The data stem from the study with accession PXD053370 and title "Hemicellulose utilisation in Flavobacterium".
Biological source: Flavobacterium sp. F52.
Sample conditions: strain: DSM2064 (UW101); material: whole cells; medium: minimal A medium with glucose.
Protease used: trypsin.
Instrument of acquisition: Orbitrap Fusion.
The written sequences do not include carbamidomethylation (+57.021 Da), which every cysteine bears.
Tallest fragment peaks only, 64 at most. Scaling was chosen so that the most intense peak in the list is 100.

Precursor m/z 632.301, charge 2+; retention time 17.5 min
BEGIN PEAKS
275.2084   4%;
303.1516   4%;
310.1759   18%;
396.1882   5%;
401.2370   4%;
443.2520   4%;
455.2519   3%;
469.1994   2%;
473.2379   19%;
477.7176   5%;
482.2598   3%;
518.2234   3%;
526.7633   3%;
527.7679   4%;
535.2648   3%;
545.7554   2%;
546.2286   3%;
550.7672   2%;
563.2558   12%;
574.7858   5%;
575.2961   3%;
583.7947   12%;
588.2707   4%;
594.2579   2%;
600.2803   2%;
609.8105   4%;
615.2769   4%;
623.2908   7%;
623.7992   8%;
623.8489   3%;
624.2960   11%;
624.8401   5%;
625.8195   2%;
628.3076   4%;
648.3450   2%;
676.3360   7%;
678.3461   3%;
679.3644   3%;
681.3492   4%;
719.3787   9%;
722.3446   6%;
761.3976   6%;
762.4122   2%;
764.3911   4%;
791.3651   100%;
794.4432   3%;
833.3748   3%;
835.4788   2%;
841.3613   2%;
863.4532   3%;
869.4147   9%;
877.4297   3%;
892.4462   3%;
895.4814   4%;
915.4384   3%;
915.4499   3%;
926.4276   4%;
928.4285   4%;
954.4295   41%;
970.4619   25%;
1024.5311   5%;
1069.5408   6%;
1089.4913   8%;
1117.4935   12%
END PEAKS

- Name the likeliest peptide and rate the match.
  {"YRENLDYYK": "99%"}

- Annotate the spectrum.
  791.3651 b6, 954.4295 b7, 473.2379 y3, 310.1759 y2, 563.2558 b4, 1117.4935 b8, 1089.4913 a8, 676.3360 b5, 623.2908 precursor-H2O 2+, 477.7176 b7 2+, 396.1882 b6 2+, 926.4276 y7-H2O, 588.2707 y4, 546.2286 b4-NH3, 535.2648 a4, 469.1994 b7-NH3 2+, 550.7672 y8 2+, 648.3450 a5

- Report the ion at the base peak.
  What appears at m/z 791.3651 is b6, namely the first 6 residues (YRENLD), charge 1+.